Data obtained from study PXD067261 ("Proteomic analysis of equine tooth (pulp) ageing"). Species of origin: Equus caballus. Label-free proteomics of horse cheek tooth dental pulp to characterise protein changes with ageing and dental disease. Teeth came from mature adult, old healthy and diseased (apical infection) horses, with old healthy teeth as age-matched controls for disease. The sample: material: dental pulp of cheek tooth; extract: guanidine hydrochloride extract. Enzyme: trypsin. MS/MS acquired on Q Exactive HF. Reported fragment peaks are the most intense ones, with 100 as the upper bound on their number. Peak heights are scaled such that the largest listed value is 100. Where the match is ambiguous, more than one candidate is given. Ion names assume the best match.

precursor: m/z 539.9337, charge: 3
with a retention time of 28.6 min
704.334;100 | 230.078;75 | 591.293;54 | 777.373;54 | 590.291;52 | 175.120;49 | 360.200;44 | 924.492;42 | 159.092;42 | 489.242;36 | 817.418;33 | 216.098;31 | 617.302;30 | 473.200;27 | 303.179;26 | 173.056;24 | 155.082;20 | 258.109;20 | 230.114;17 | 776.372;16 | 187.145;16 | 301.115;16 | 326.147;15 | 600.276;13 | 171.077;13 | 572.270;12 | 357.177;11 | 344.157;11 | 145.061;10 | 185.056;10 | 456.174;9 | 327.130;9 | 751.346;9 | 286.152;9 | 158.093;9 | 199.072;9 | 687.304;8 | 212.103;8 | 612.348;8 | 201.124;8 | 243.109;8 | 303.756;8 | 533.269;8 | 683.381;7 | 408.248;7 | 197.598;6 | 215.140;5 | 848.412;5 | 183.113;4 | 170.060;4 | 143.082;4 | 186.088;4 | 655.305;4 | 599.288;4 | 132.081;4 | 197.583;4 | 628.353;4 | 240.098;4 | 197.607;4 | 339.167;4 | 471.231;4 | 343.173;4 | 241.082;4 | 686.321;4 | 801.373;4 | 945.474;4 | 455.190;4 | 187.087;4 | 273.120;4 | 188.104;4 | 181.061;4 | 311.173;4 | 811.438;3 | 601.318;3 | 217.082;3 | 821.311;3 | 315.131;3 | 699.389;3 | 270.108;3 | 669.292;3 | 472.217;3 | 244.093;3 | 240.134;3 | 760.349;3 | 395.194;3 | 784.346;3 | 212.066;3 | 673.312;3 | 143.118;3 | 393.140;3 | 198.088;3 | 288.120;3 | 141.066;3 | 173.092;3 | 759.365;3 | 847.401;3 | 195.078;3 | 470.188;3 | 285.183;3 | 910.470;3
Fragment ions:
175.120,y1 +R
303.179,y2 +Q
360.200,y3 +G
489.242,y4 +E
617.302,y5 +Q
704.334,y6 +S
817.418,y7 +I
945.474,y8 +Q
216.098,b2 +TN
344.157,b3 +Q
473.200,b4 +E
572.270,b5 +V
673.312,b6 +T
801.373,b7 +Q
158.093,y1-NH3
286.152,y2-NH3
343.173,y3-NH3
471.231,y4-H2O
472.217,y4-NH3
599.288,y5-H2O
600.276,y5-NH3
686.321,y6-H2O
687.304,y6-NH3
198.088,b2-H2O
199.072,b2-NH3
326.147,b3-H2O
327.130,b3-NH3
455.190,b4-H2O
456.174,b4-NH3
655.305,b6-H2O
784.346,b7-NH3
188.104,a2
183.113,internal-VT-H2O
186.088,internal-GQ
201.124,internal-VT
212.103,internal-TQ-H2O
230.114,internal-TQ
240.098,internal-QE-H2O
243.109,internal-NQ
258.109,internal-QE
315.131,internal-QEG
339.167,internal-QEV-H2O
357.177,internal-QEV
Possible identities:
  TNQEVTQISQEGQR, 99%
Modifications: none
Intensity explained: 50%
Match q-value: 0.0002
From protein: Trifunctional enzyme subunit alpha, mitochondrial (HADHA, F6TVY8)
Organism: Equus caballus
Order not fixed by the main ion series: T1-N2
Further peaks fit a co-eluting peptide: DGGAWGTEQR (2+, m/z 538.74): b2 173.056, b3 230.078, b4 301.115, y4 533.269, y5 590.291, y6 776.372